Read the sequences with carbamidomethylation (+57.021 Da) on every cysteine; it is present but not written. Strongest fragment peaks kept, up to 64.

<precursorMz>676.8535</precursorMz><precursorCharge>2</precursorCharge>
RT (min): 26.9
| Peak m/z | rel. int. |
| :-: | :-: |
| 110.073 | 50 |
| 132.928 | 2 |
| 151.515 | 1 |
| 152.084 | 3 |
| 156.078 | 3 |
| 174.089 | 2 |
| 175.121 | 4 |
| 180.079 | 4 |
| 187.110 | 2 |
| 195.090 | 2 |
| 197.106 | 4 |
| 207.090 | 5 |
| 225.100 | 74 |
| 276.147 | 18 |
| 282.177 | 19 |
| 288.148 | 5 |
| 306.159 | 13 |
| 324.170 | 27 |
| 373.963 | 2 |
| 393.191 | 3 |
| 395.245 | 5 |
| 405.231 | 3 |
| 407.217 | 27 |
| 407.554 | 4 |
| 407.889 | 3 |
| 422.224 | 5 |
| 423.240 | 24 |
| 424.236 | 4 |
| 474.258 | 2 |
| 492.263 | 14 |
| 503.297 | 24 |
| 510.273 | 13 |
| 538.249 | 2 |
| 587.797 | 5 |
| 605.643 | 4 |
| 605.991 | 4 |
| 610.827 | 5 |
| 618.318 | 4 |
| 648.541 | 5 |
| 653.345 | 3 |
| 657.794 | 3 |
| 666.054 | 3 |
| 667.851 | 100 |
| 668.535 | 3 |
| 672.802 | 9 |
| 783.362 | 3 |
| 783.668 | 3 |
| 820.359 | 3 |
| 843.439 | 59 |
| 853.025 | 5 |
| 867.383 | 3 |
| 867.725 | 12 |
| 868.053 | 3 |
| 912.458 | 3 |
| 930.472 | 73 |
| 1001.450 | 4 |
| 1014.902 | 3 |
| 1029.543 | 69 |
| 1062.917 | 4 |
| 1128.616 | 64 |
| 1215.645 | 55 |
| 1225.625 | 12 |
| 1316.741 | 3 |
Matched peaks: imm. H 110.073; y1 175.121; SV internal 187.110; a2 197.106; b2-H2O 207.090; b2 225.100; b3-H2O 306.159; b3 324.170; a4 395.245; b4-H2O 405.231; y7^2 422.224; b4 423.240; b5-H2O 492.263; y4 503.297; b5 510.273; precursor-H2O^2 667.851; y7 843.439; y8-H2O 912.458; y8 930.472; y9 1029.543; y10 1128.616; y11 1215.645
Matches:
1) HSVVSPQDTVQR (near certain, 99%)
Molecular formula: C56H93N19O20
Mass error: +5.9 ppm
Intensity explained: 76%
Bonds covered: 7 of 11
Neutral mass: 1351.692 Da

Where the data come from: The sample comes from Homo sapiens. Tandem mass spectra were obtained by HCD.